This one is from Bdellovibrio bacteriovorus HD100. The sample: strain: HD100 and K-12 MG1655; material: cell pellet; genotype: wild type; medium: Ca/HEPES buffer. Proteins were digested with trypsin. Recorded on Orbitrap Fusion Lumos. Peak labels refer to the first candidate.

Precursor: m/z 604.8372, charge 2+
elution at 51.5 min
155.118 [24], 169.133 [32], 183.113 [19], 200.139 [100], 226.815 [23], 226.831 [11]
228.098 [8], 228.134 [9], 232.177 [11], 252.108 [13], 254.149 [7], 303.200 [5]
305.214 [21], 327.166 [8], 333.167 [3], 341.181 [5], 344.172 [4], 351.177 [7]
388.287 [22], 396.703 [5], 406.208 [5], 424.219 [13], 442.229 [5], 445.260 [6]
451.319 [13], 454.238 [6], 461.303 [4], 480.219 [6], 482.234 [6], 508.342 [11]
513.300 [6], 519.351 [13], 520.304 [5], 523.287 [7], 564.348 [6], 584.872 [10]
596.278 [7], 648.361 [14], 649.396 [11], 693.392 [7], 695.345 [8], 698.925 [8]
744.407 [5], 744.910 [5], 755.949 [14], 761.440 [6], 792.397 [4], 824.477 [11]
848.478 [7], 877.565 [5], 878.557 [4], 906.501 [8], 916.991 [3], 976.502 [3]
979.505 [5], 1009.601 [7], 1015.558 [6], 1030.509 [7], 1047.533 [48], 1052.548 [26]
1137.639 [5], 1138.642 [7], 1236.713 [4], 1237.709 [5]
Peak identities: 305.214 (tag ion); 344.172 (y2-NH3); 424.219 (y7²⁺); 520.304 (b3); 648.361 (b4); 761.440 (b5); 848.478 (b6)
Sequence: (tmtpro)-GSAQLSWR (confidence 90%)
Modifications: a TMTpro tag on the N-terminus
Monoisotopic mass: 1207.6634 Da
Intensity explained: 10%
Order not fixed by the main ion series: S2-A3, W7-R8